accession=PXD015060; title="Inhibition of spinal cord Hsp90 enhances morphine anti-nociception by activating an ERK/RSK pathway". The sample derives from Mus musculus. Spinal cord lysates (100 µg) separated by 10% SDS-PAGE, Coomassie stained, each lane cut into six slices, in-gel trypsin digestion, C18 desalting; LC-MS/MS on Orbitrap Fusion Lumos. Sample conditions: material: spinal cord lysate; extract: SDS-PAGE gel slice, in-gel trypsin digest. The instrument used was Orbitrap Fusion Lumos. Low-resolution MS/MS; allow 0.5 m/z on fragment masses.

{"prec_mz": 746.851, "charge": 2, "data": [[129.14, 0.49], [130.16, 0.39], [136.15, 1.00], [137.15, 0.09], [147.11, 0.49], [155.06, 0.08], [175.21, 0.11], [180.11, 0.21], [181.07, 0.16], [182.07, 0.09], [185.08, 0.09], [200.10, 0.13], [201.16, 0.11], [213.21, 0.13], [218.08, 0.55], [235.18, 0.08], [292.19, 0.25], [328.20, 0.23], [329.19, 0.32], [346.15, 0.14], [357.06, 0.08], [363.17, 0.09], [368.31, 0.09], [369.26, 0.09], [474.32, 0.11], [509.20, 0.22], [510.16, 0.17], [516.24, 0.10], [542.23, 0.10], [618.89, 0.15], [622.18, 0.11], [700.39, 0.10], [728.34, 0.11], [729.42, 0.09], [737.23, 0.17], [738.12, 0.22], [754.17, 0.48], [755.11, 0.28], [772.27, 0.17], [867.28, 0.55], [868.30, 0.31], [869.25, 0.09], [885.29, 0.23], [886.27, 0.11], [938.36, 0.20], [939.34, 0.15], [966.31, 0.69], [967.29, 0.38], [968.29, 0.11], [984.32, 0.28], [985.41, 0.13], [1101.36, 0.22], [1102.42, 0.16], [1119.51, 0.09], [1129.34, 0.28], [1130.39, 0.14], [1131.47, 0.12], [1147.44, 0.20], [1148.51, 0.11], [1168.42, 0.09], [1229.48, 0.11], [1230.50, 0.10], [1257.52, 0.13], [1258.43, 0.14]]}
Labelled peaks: none
ID: unassigned